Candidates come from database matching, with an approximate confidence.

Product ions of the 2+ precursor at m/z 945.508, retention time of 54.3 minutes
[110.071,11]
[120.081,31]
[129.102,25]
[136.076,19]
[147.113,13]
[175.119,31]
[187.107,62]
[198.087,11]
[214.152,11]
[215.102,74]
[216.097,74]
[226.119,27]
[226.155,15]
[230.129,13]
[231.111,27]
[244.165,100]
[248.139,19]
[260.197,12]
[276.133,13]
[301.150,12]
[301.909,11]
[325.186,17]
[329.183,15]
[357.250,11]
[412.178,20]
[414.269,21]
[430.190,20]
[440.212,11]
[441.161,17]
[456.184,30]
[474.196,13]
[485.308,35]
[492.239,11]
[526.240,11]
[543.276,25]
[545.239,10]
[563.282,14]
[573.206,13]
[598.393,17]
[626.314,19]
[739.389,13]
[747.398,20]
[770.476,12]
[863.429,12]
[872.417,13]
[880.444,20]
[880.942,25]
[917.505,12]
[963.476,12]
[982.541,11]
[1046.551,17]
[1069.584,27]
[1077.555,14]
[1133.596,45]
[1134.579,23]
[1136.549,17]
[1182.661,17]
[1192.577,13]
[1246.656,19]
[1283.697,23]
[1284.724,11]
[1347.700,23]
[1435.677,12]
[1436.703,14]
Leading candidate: DVSQLTLSEM(+15.99)ATIAGLPK
How sure: good
Modifications: oxidation on M10 | Chemical formula: C81H140N20O29S | Matched intensity: 54% | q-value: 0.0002 | Measured neutral mass: 1889.001 Da
Annotation:
ion	m/z
y2	244.165
int(SQ)	216.097
b2	215.102
a2	187.107
y11	1133.596
y5	485.308
y11-CH4SO	1069.584
y1-H2O	129.102
b5	543.276
y13	1347.700
y4	414.269
b4	430.190
b4-H2O	412.178
y12	1246.656
b6-H2O	626.314
y6	598.393
y10	1046.551
y2-H2O	226.155
int(SQL)	329.183
y1	147.113
b7-H2O	739.389
y8	770.476
y9	917.505
int(SQ-H2O)	198.087
b5-NH3	526.240
y3	357.250

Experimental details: The protein sample was treated with trypsin for digestion. Tandem mass spectra were obtained on Q Exactive by means of HCD fragmentation.